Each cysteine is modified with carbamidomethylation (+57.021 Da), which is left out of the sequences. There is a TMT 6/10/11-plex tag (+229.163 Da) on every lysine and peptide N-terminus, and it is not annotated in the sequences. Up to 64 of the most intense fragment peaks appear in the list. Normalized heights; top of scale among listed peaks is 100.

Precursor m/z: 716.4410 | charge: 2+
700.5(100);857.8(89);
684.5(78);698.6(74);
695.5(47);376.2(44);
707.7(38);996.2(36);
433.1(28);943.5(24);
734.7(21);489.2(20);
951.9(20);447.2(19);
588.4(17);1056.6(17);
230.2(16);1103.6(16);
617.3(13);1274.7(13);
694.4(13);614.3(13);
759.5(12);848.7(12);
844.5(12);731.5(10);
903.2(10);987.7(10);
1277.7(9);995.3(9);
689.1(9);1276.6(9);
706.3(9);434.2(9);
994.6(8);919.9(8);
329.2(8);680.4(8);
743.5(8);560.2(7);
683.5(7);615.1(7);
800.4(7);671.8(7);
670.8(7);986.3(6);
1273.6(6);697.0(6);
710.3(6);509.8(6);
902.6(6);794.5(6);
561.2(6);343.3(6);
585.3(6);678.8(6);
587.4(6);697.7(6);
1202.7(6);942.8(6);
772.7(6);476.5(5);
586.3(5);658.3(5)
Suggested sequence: VCQNIVIK
Confidence: 0.99
Molecular formula: C58[13C]8H116N14[15N]2O16S
Calculated mass: 1430.8685 Da
Precursor error: -0.7 ppm
Backbone bonds with an ion: 5 of 7
From protein: Branchpoint-bridging protein (MSL5, Q12186)
Residues whose order the peaks leave open: N4-I5, V6-I7
Peaks accounted for:
329.2 b1
376.2 y1
489.2 b2
588.4 y3
617.3 b3
683.5 y4-H2O
684.5 y4-NH3
707.7 prec-H2O 2+
844.5 b5
943.5 y6 or b6
1056.6 b7
1103.6 y7

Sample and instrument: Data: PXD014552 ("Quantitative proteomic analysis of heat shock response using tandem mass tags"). The sample comes from Saccharomyces cerevisiae. The sample: run type: fraction series; method: TMT 2-plex, multinotch SPS-MS3, Orbitrap Fusion; fraction: super-fraction 11. MS2 resolution: low (0.5 m/z tolerance).